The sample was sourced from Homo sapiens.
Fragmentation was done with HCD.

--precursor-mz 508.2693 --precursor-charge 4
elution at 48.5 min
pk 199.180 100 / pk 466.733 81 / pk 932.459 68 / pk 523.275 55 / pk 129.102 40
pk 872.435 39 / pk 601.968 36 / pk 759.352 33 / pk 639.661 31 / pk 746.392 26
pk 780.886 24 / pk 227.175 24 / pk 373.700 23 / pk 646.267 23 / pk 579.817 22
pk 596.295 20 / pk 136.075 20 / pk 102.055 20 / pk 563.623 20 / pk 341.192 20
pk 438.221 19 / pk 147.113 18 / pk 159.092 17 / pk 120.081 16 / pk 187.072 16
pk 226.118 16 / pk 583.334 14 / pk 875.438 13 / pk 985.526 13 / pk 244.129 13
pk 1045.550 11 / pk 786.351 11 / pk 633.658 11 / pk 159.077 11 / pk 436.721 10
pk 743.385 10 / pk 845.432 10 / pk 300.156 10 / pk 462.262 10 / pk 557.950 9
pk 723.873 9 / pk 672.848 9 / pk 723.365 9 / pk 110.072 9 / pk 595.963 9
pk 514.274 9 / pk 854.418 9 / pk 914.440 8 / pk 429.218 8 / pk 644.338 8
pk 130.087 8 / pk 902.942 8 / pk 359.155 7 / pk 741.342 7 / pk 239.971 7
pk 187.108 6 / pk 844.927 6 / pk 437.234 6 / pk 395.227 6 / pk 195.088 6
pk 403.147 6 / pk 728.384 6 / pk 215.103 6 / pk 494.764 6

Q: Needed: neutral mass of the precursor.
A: Computed: 2029.048 Da. Method: (m/z − 1.00728) × 4.

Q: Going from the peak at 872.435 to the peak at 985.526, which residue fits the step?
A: Spacing 113.091 -> leucine or isoleucine (L/I), residue mass 113.084.

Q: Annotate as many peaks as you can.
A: 199.18 = a2, 466.73 = y8++, 932.46 = y8, 523.28 = y9++, 872.44 = b8, 601.97 = y16+++, 639.66 = y17+++, 746.39 = y6, 780.89 = y14++, 227.18 = b2, 373.70 = y6++, 579.82 = y10++, 136.08 = imm(Y), 102.06 = imm(E), 563.62 = y15+++, 438.22 = y7++, 187.07 = internal-GE, 583.33 = y5, 875.44 = y7, 985.53 = b9, 244.13 = y2-NH3, 1045.55 = y9, 159.08 = internal-TG, 436.72 = b8++, 845.43 = y15++ M+1, 300.16 = internal-GEL, 723.87 = y13++ M+1, 672.85 = y12++, 723.37 = y13++, 110.07 = imm(H), 514.27 = y9-H2O++, 854.42 = b8-H2O, 914.44 = y8-H2O, 429.22 = y7-H2O++, 644.34 = y11++, 359.16 = internal-DKD, 844.93 = y15++, 195.09 = internal-GH, 403.15 = internal-DTGE

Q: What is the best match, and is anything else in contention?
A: LLDKDTGELLGEYKGHKN (confident)

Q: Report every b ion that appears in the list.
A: b2, b8 and b9.

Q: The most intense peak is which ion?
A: The ion observed at m/z 199.180 is a2. It represents the first 2 residues (LL), charge 1+, minus CO.

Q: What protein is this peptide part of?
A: WD repeat domain-containing protein 83 (WDR83, Q9BRX9), residues 217 to 234.

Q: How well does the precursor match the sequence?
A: m/z (calc) = 508.2693; error = 0.0 ppm.